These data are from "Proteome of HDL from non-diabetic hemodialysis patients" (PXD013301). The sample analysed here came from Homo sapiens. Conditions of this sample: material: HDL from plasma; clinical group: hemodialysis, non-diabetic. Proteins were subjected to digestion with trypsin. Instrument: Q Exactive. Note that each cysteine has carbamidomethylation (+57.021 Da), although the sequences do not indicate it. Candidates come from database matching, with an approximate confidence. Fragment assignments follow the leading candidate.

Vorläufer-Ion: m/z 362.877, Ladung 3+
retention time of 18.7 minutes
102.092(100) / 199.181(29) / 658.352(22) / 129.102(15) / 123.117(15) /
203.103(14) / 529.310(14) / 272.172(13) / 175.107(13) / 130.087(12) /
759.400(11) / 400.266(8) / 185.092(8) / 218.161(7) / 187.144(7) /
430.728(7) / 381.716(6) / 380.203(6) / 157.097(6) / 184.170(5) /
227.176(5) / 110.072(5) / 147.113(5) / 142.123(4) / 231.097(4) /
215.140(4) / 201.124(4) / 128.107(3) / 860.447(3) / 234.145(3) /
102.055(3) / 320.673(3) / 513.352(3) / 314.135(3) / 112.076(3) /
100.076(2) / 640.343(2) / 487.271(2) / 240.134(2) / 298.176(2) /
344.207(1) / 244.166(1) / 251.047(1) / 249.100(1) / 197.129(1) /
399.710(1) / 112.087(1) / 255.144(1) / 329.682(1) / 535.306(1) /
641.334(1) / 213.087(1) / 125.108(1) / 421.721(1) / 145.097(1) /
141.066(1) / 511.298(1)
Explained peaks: y2 = 272.172 | y3 = 400.266 | y4 = 529.310 | y5 = 658.352 | y5 2+ = 329.682 | y6 = 759.400 | y6 2+ = 380.203 | y7 = 860.447 | y7 2+ = 430.728 | y8 2+ = 487.271 | b2 = 227.176 | y2-NH3 = 255.144 | y4-H2O = 511.298 | y5-H2O = 640.343 | y5-H2O 2+ = 320.673 | y7-H2O 2+ = 421.721 | a2 = 199.181 | imm E = 102.055 | imm R-NH3 = 112.087
Candidate peptides:
1) LLTTEEKPR, secure
Mods: none
Calculated mass: 1085.6081 Da
Matched intensity: 33%
Cleavages seen: 7 of 8
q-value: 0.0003
Source protein: Proline-rich acidic protein 1 (PRAP1, Q96NZ9)